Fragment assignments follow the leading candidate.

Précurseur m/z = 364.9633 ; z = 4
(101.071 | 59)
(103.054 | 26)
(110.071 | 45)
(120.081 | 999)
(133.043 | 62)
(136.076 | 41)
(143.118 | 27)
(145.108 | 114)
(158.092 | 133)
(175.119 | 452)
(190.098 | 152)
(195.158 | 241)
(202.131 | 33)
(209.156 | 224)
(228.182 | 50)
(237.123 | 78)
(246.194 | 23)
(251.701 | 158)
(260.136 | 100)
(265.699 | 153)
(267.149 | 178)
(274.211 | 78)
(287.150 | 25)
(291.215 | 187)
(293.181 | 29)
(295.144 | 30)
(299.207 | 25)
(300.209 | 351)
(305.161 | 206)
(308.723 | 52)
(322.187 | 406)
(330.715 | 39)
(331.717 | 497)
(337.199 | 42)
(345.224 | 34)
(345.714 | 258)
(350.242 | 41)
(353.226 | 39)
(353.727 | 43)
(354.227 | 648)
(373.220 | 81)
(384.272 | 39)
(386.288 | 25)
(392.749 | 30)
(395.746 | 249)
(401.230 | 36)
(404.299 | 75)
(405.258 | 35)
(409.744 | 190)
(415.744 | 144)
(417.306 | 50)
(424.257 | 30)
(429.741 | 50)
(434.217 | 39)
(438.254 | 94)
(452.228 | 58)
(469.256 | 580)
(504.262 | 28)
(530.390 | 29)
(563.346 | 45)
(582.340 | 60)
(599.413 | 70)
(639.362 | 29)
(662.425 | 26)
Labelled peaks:
  175.119 y1 +R
  322.187 y2 +F
  469.256 y3 +F
  582.340 y4 +L
  639.362 y5 +G
  417.306 b1 +[+144.1021]-K[+144.1021]
  209.156 b1²⁺
  530.390 b2 +L
  265.699 b2²⁺
  345.714 b3²⁺ +C[+57.0215]
  409.744 b4²⁺ +Q
  438.254 b5²⁺ +G
  158.092 y1-NH3
  305.161 y2-NH3
  452.228 y3-NH3
  337.199 b3-NH3²⁺
  401.230 b4-NH3²⁺
  429.741 b5-NH3²⁺
  662.425 a3
  267.149 int(FF-CO)
  295.144 int(FF)
  101.071 immonium Q
  120.081 immonium F
  133.043 immonium C(cam)
  145.108 intact tag
Suggested sequence: [+144.1021]-K[+144.1021]LC[+57.0215]QGLFFR
ID confidence: very strong
Mods: an iTRAQ 4-plex tag on the N-terminus, an iTRAQ 4-plex tag on K1 and carbamidomethylation on C3
Formula: C62[13C]6H109N17[15N]2O14S
Theoretical neutral mass: 1455.8264 Da
Precursor error: -1.6 ppm
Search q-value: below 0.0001
Protein's organism: Mus musculus

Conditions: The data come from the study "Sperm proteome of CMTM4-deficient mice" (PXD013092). The origin of the sample is Mus musculus. Conditions of this sample: material: sperm; itraq mix: Cmtm4 knockout and wild type. Cleavage enzyme: trypsin. The measurements were made on Q Exactive.